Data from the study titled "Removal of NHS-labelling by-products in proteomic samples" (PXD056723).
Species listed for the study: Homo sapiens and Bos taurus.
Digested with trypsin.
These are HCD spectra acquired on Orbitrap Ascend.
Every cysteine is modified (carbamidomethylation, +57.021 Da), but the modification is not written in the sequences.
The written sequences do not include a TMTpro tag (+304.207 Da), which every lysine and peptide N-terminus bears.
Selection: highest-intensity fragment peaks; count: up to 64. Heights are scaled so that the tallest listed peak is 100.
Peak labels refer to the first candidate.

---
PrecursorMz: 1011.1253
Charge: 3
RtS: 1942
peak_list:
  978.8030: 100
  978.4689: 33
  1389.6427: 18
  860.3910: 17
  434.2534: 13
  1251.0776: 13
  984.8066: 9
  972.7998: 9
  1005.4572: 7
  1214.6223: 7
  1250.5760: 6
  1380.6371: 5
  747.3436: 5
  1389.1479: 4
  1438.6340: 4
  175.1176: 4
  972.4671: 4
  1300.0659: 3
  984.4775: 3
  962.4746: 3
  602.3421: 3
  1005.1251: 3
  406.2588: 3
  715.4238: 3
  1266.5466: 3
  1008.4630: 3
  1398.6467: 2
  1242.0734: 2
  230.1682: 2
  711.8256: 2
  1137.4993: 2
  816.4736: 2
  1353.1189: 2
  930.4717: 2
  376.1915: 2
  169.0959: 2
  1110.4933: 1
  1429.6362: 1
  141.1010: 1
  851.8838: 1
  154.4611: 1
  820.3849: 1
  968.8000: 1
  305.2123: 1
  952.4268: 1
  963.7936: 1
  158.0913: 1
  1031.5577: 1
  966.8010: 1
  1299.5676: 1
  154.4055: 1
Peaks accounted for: y1+ at 175.1176, y3+ at 376.1915, y8+ at 820.3849, y10+ at 1008.4630, y11+ at 1137.4993, y12+ at 1266.5466, y13++ at 711.8256, y14++ at 747.3436, y16++ at 860.3910, y24++ at 1299.5676, b1+ at 434.2534, b3+ at 602.3421, b4+ at 715.4238, b5+ at 816.4736, b7+ at 1031.5577, y1-NH3+ at 158.0913, y16-NH3++ at 851.8838, y24-H3PO4++ at 1250.5760, b9-H3PO4+ at 1214.6223, a1+ at 406.2588, parent-H3PO4+++ at 978.4689, parent-H2O+++ at 1005.1251, parent-NH3+++ at 1005.4572, intact tag at 305.2123, parent-H3PO4+++ isotope at 978.8030, y24-H3PO4++ isotope at 1251.0776
ID: EPAITSQNS(ph)PEAREESTSSGNVSNR
Assignment confidence: 95%
Close rivals: none
Modified residues: phosphorylation on S9
Elemental formula: C112[13C]7H197N36[15N]2O52P
Calculated monoisotopic mass: 3030.3852 Da
Mass error: -10.3 ppm
Bonds covered: 14 of 24
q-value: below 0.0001
Protein match: Transcription elongation factor A protein 1 (TCEA1, P23193)
Position in protein: 92-116
Measured neutral mass: 3030.354 Da
Order not shown by the fragments: P2-A3, S6-Q7, N8-S9, P10-E11, S16-T17, S18-V22, S23-N24